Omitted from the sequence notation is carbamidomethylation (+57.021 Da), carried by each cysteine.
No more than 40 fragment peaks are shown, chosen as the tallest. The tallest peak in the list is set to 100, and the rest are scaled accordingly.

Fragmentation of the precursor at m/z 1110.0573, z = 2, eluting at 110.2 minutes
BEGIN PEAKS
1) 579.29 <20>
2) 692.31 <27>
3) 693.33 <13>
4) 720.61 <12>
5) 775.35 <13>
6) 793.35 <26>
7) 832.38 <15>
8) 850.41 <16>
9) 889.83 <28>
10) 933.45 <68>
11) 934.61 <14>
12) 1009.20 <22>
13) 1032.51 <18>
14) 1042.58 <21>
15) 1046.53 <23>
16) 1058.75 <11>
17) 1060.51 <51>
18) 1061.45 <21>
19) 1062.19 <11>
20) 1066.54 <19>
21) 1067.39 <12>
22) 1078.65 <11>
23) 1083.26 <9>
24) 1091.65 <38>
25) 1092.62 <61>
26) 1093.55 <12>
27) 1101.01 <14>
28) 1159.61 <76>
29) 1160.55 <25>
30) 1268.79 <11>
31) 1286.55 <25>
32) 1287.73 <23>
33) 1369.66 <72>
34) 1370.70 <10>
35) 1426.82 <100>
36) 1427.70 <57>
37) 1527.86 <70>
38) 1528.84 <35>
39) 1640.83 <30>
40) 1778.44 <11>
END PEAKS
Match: PSQEHLTGPLPEPFTNGEIR, fairly confident
Modifications: none
Molecular formula: C98H151N27O32
Calculated monoisotopic mass: 2218.1018 Da
Precursor error: -0.8 ppm
Share of listed intensity explained: 77%
Bonds covered: 6 of 19
Peptide ends: one end was not made by the enzyme
Residues the ladder does not order: P1-H5, P9-L10, P11-E12, P13-R20
Ions assigned: 933.45 y8+ | 1159.61 y10+ | 1369.66 y12+ | 1426.82 y13+ | 1527.86 y14+ | 1640.83 y15+ | 579.29 b5+ | 692.31 b6+ | 793.35 b7+ | 850.41 b8+ | 1060.51 b10+ | 1286.55 b12+ | 1009.20 y18-H2O++ | 775.35 b7-H2O+ | 832.38 b8-H2O+ | 1042.58 b10-H2O+ | 1032.51 a10+ | 1101.01 precursor-H2O++ | 693.33 b6+ M+1 | 934.61 y8+ M+1 | 1061.45 b10+ M+1 | 1160.55 y10+ M+1 | 1287.73 b12+ M+1 | 1370.70 y12+ M+1 | 1427.70 y13+ M+1 | 1528.84 y14+ M+1

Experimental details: The sample comes from Canis lupus familiaris. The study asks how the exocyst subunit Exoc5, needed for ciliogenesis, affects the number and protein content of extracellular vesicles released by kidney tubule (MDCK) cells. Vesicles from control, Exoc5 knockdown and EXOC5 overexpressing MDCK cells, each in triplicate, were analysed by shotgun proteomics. Sample conditions: strain: MDCK; material: extracellular vesicles from conditioned medium; medium: MEM with 5% exosome-depleted FBS; extract: ultracentrifugation pellet, tryptic digest. The proteins were cleaved with trypsin. Acquisition was done on LTQ Orbitrap Elite. MS2 resolution: low (0.5 m/z tolerance).